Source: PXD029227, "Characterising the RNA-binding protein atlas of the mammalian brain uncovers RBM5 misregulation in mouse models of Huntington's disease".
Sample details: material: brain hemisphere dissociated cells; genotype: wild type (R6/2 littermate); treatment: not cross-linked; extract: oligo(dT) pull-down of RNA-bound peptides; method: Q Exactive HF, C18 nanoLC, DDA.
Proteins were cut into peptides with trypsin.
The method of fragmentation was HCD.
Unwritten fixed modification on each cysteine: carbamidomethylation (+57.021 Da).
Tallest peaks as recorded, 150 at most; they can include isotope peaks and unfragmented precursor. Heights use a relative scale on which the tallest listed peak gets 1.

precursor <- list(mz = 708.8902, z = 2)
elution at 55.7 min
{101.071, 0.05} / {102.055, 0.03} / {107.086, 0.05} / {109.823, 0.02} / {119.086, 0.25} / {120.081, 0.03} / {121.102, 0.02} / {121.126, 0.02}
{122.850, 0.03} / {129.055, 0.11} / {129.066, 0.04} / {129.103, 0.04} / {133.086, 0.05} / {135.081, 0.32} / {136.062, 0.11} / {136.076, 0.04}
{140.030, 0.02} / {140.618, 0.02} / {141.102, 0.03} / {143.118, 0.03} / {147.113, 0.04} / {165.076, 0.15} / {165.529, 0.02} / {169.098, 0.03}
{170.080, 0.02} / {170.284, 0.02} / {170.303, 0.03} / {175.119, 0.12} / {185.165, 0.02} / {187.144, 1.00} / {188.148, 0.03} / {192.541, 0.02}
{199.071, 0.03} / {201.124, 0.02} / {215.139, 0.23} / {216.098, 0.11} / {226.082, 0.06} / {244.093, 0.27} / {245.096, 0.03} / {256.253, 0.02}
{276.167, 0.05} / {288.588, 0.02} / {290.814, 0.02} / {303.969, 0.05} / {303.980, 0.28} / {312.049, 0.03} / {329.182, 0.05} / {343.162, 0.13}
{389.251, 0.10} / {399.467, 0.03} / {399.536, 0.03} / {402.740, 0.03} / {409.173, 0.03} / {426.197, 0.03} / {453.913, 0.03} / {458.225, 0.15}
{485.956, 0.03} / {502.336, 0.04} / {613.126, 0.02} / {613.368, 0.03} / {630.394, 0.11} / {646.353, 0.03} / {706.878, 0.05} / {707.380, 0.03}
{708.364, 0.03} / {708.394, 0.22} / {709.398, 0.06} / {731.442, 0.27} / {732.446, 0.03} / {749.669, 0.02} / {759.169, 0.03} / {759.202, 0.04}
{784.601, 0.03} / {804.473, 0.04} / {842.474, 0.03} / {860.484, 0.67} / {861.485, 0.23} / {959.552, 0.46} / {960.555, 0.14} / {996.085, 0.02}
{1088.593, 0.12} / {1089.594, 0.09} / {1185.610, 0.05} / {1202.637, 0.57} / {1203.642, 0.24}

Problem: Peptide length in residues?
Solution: Length: 12 residues.

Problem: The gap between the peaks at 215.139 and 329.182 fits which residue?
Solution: The two peaks differ by 114.043; this matches asparagine (N), residue mass 114.043.

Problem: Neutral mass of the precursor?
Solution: Mass (neutral) 1415.766 Da, computed as (m/z − 1.00728) × 2.

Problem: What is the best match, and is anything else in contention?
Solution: TINEVETQILTR (99%)

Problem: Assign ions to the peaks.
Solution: 101.071 [imm Q]; 102.055 [imm E]; 175.119 [y1+]; 187.144 [a2+]; 188.148 [a2+ isotope]; 215.139 [b2+]; 216.098 [NE-CO internal]; 226.082 [NE-H2O internal]; 244.093 [NE internal]; 245.096 [NE internal isotope]; 276.167 [y2+]; 329.182 [b3+]; 343.162 [NEV internal]; 389.251 [y3+]; 458.225 [b4+]; 502.336 [y4+]; 613.368 [y5-NH3+]; 630.394 [y5+]; 731.442 [y6+]; 732.446 [y6+ isotope]; 842.474 [y7-H2O+]; 860.484 [y7+]; 861.485 [y7+ isotope]; 959.552 [y8+]; 960.555 [y8+ isotope]; 1088.593 [y9+]; 1089.594 [y9+ isotope]; 1185.610 [y10-NH3+]; 1202.637 [y10+]; 1203.642 [y10+ isotope]